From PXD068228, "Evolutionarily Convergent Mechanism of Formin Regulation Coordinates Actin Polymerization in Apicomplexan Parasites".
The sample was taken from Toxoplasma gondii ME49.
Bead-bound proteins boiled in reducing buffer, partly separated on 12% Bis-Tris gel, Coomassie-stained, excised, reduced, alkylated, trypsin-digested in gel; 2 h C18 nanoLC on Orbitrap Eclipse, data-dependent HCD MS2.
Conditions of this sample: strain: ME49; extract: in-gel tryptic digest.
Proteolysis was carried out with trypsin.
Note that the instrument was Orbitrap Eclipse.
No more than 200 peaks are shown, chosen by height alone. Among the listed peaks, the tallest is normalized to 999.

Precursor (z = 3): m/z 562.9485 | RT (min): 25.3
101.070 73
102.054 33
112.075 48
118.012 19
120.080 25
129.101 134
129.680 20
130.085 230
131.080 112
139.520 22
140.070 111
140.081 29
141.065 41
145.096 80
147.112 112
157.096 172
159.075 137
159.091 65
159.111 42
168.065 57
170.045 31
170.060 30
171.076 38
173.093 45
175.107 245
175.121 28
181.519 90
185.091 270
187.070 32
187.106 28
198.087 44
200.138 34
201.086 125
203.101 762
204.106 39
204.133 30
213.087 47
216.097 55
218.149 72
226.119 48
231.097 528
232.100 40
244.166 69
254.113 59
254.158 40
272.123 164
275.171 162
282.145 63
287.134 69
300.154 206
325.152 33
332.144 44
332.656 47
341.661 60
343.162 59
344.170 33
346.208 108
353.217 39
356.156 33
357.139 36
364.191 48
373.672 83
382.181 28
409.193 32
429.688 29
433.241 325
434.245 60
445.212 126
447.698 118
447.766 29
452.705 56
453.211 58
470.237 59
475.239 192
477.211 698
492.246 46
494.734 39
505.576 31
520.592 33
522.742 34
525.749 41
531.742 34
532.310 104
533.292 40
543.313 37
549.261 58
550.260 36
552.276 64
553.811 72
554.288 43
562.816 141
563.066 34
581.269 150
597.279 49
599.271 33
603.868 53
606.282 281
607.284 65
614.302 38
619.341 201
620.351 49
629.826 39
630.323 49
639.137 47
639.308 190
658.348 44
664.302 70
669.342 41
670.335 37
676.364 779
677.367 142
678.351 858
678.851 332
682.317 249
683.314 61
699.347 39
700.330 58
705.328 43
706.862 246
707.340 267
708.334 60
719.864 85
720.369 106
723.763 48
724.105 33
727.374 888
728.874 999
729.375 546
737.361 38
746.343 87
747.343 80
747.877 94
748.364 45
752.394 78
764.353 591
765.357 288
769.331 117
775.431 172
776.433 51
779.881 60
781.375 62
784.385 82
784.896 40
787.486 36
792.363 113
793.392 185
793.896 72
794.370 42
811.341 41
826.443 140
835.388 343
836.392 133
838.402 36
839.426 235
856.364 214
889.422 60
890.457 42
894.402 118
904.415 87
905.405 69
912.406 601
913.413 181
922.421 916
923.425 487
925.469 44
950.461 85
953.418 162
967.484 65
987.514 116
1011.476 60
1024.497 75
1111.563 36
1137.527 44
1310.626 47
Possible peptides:
1. TETPRDPDVGSVSAGAK [0.99]
Theoretical neutral mass: 1685.8220 Da
Precursor error: +1.0 ppm
Intensity explained: 46%
Cleavages seen: 15 of 16
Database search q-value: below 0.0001
Measured neutral mass: 1685.824 Da
Fragment annotation: 147.112 y(1) | 218.149 y(2) | 275.171 y(3) | 346.208 y(4) | 433.241 y(5) | 532.310 y(6) | 619.341 y(7) | 676.364 y(8) | 775.431 y(9) | 890.457 y(10) | 987.514 y(11) | 629.826 y(13)++ | 678.351 y(14)++ | 728.874 y(15)++ | 793.392 y(16)++ | 231.097 b(2) | 332.144 b(3) | 700.330 b(6) | 912.406 b(8) | 1011.476 b(9) | 129.101 y(1)-H2O | 130.085 y(1)-NH3 | 200.138 y(2)-H2O | 658.348 y(8)-H2O | 669.342 y(14)-H2O++ | 719.864 y(15)-H2O++ | 720.369 y(15)-NH3++ | 784.385 y(16)-H2O++ | 213.087 b(2)-H2O | 682.317 b(6)-H2O | 341.661 b(6)-H2O++ | 894.402 b(8)-H2O | 447.698 b(8)-H2O++ | 525.749 b(10)-H2O++ | 1137.527 b(11)-H2O | 203.101 a(2) | 131.080 int(SA-CO) | 141.065 int(SA-H2O) | 157.096 int(VG) | 159.075 int(SA) | 159.111 int(SV-CO) | 187.106 int(SV) | 198.087 int(SAG-H2O) | 216.097 int(SAG) | 272.123 int(DVG) | 287.134 int(SAGA) | 470.237 int(TPRD) | 581.269 int(PRDPD) | 102.054 Imm-E | 204.106 a(2) iso1 | 232.100 b(2) iso1 | 434.245 y(5) iso1 | 677.367 y(8) iso1 | 678.851 y(14)++ iso1 | 683.314 b(6)-H2O iso1 | 729.375 y(15)++ iso1 | 776.433 y(9) iso1 | 793.896 y(16)++ iso1 | 913.413 b(8) iso1
Probably co-isolated: EAVVPSSPSPR, 2+, precursor 563.30. Ions: 201.086 b(2) | 300.154 b(3) | 630.323 y(6) | 727.374 y(7) | 826.443 y(8)